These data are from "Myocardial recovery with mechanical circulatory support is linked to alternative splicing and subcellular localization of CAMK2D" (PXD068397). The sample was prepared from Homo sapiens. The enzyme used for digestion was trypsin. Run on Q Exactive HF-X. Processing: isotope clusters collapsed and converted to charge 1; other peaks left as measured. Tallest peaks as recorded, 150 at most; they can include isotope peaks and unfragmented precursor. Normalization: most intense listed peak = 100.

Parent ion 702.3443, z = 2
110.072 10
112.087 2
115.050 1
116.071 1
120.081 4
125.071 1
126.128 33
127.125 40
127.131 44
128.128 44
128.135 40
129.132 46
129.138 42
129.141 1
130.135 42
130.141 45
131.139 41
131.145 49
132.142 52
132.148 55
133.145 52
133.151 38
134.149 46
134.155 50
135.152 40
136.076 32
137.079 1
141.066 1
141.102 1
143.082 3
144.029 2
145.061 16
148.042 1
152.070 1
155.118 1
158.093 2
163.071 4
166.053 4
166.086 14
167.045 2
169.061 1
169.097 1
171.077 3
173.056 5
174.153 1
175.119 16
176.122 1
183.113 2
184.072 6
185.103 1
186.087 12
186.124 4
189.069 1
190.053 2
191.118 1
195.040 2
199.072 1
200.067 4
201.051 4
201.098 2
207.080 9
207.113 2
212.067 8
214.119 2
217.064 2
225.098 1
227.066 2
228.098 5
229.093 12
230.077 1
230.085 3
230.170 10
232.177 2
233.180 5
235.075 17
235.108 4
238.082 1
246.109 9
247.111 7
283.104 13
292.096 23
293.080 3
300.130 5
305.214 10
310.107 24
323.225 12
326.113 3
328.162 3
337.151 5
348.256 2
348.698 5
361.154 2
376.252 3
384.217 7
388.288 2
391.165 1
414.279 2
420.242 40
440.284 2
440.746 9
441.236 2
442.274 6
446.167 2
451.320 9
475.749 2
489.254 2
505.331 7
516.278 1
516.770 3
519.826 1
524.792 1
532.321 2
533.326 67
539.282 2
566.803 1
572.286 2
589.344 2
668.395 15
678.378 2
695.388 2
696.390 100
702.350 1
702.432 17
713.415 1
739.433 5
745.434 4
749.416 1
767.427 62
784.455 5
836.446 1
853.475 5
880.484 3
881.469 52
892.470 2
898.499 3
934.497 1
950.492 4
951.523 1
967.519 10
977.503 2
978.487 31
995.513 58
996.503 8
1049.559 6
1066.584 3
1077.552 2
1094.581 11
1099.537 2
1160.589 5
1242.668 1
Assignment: [+304.2071]-DLYANNVM[+15.9949]SG
Probability: 0.99
Alternatives: nothing close
Elemental formula: C53[13C]7H95N13[15N]2O21S; Theoretical neutral mass: 1402.6723 Da; Error: +1.2 ppm; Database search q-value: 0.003; From protein: Actin, alpha skeletal muscle (ACTA1, P68133); Position in protein: 294-303; Neutral mass: 1402.674 Da; Cleavage: one end was not made by the enzyme
Peak labels: y_2 at 163.071, y_3 at 310.107, b_1 at 420.242, b_2 at 533.326, b_3 at 696.390, b_4 at 767.427, b_5 at 881.469, b_6 at 995.513, b_7 at 1094.581, y_2-18 at 145.061, y_3-64 at 246.109, y_3-18 at 292.096, y_4-18 at 391.165, b_3-18 at 678.378, b_4-18 at 749.416, b_6-18 at 977.503, b_6-17 at 978.487, b_7-17 at 1077.552, a_2 at 505.331, a_3 at 668.395, a_4 at 739.433, a_5 at 853.475, a_6 at 967.519, a_7 at 1066.584, int(AN-28) at 158.093, int(AN) at 186.087, int(NV-28) at 186.124, int(NN-28) at 201.098, int(M[+15.9949]S-28) at 207.080, int(YA-28) at 207.113, int(NV) at 214.119, int(M[+15.9949]S-18) at 217.064, int(NN) at 229.093, int(M[+15.9949]S) at 235.075, int(YA) at 235.108, int(VM[+15.9949]) at 247.111, int(ANN) at 300.130, int(NNV) at 328.162, int(NVM[+15.9949]) at 361.154, Imm-Y at 136.076, whole tag at 305.214, reporter at 126.128, reporter at 127.125, reporter at 127.131, reporter at 128.128, reporter at 128.135, reporter at 129.132, reporter at 129.138, reporter at 129.141, reporter at 130.135, reporter at 130.141, reporter at 131.139, reporter at 131.145, reporter at 132.142, reporter at 132.148, reporter at 133.145, reporter at 133.151, reporter at 134.149, reporter at 134.155, reporter at 135.152, Imm-Y iso1 at 137.079